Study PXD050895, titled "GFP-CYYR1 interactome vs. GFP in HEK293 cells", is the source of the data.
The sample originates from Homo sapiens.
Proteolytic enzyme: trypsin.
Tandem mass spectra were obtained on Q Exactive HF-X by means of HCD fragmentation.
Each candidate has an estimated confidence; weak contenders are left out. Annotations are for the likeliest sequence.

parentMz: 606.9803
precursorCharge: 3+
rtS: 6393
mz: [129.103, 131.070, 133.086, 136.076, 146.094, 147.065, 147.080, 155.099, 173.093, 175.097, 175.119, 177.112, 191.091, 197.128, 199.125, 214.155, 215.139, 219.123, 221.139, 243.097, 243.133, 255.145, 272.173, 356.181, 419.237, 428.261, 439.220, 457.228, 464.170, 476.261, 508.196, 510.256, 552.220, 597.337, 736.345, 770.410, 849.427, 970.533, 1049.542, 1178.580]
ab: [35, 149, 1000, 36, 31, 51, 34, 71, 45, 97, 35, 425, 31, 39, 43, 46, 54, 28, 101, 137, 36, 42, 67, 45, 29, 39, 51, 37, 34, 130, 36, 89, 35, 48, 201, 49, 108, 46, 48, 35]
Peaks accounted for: y1 = 175.119; b2 = 243.097; y2-NH3 = 255.145; y2 = 272.173; b3 = 356.181; y3 = 419.237; b4-H2O = 439.220; b4 = 457.228; y4 = 476.261; b5-H2O = 510.256; y6 = 736.345; y7 = 849.427; y9 = 1049.542; y10 = 1178.580
Shortlist:
1) (+42.01)-AELTALESLIEMGFPR (confidence 0.99)
Modifications: acetylation on the N-terminus | Chemical formula: C81H131N19O26S | Precursor mass error: -2.3 ppm | Share of listed intensity explained: 29% | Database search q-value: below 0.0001 | Measured neutral mass: 1817.919 Da | Residues the ladder does not order: A1-E2, A5-L6, S8-L9, E11-M12